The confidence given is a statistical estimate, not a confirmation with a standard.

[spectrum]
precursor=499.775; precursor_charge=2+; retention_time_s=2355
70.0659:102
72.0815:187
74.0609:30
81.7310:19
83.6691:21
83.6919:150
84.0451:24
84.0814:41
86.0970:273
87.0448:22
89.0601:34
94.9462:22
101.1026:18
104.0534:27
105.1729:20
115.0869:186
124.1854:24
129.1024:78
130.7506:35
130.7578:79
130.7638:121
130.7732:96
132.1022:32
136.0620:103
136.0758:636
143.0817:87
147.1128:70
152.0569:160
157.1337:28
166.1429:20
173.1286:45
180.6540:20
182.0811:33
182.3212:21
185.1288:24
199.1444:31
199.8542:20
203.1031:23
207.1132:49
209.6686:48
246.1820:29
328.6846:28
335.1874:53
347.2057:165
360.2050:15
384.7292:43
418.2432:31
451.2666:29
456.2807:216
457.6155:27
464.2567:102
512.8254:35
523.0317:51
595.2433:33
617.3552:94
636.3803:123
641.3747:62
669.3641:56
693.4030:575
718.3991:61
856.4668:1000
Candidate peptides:
  AAYGGKLRY (secure, 99%)
Molecular formula: C46H71N13O12; Cleavages seen: 6 of 8; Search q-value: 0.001; Precursor neutral mass: 997.535 Da
Assigned peaks: 856.4668: y7, 136.0758: imm. Y, 693.4030: y6, 86.0970: imm. L/I, 115.0869: a2, 347.2057: y6^2, 636.3803: y5, 464.2567: y8^2, 143.0817: b2, 84.0814: imm. K-NH3, 182.0811: y1, 451.2666: y3

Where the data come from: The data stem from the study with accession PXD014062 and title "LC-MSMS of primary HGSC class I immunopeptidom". The sample material stems from Homo sapiens. Sample conditions: material: ovarian tumor tissue; clinical group: high-grade serous ovarian carcinoma; extract: MHC class I immunoprecipitated peptides (W6/32). No protease step here; the peptides were measured undigested. Source instrument: Q Exactive HF.